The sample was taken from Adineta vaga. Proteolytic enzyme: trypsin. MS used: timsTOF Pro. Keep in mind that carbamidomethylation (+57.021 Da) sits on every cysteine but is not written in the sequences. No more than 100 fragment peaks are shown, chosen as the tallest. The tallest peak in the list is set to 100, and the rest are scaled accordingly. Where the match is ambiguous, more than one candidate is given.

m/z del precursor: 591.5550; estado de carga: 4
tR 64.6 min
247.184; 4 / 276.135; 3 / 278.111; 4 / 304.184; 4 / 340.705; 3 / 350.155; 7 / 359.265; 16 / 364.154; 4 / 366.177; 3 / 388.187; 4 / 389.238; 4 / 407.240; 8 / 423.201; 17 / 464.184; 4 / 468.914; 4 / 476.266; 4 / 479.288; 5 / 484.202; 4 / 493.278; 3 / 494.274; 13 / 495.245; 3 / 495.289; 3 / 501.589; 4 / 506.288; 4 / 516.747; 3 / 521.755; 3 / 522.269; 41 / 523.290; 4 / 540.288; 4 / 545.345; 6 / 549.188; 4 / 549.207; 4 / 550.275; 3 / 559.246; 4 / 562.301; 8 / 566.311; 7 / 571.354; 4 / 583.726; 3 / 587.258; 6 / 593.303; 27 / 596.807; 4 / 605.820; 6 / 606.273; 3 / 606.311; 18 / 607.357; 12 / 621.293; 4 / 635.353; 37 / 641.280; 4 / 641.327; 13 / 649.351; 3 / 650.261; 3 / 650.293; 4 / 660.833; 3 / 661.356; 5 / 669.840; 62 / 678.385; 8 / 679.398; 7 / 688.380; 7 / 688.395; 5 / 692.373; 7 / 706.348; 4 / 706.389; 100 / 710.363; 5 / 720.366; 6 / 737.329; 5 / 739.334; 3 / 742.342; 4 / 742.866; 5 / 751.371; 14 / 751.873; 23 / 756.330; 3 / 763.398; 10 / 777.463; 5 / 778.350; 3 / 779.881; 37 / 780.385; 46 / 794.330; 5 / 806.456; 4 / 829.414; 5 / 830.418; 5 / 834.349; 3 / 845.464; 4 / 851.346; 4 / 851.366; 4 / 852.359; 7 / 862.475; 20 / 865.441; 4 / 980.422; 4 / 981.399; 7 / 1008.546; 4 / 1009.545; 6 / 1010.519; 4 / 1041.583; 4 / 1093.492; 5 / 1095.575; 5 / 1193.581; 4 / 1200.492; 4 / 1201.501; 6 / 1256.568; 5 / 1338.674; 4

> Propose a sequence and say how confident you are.
LDHGVLAVGYGADSGKDYWLVK
Conf.: firm, 99%

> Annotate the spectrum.
359.27 y3, 545.35 y4, 476.27 y7^2, 1008.55 y8, 1095.58 y9, 641.33 y11^2, 1338.67 y12, 669.84 y12^2, 751.37 y13^2, 779.88 y14^2, 829.41 y15^2, 366.18 b3, 423.20 b4, 522.27 b5, 635.35 b6, 706.39 b7, 862.48 b9, 1193.58 y10-NH3, 596.81 y10-H2O^2, 660.83 y12-H2O^2, 742.87 y13-NH3^2, 688.38 b7-H2O, 494.27 a5, 607.36 a6, 407.24 internal-HGVL, 562.30 internal-YWLV, 751.87 y13^2+i, 780.39 y14^2+i

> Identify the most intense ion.
The signal at m/z 706.389 is annotated b7: the first 7 residues (LDHGVLA), charge 1+.

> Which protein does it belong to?
Cathepsin L (IZO911_LOCUS6457, A0A813WN91, Adineta steineri), residues 308 to 329; number of other genes with the same peptide: 5.